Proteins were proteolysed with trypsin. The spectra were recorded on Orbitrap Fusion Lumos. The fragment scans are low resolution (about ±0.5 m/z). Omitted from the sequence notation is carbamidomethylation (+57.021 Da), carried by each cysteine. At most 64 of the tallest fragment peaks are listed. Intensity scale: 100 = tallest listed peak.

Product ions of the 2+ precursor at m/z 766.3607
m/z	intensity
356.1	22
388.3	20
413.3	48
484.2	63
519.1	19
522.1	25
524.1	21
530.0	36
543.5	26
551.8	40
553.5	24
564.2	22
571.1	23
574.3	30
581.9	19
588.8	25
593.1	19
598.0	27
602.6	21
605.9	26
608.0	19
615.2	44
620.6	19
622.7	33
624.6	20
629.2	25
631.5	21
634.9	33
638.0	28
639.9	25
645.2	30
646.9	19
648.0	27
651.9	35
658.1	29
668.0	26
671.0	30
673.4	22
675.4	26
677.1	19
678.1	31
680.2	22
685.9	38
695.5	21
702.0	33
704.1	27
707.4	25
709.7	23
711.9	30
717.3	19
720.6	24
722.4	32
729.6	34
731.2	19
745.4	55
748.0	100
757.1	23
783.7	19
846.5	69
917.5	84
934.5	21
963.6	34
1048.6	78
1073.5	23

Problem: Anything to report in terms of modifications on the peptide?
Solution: Yes, this peptide carries cyclisation to pyroglutamate on the N-terminus.

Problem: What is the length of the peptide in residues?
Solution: 15 amino acid residues.

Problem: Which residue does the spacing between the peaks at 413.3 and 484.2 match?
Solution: A residue mass of 71.0, that of alanine (A), matches the observed gap of 70.9.

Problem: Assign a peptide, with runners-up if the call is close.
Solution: (-17.03)-QIMGAMATGNWVGGR (near certain)

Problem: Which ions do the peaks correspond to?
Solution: 917.5 (y9); 1048.6 (y10); 846.5 (y8); 484.2 (b5); 745.4 (y7); 413.3 (b4); 615.2 (b6); 574.3 (y5); 588.8 (y12 2+); 356.1 (b3); 388.3 (y4)

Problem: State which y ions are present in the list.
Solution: y4, y5, y7, y8, y9, y10 and y12.

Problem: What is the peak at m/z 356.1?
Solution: The m/z 356.1 peak is b3, meaning the first 3 residues (QIM), charge 1+.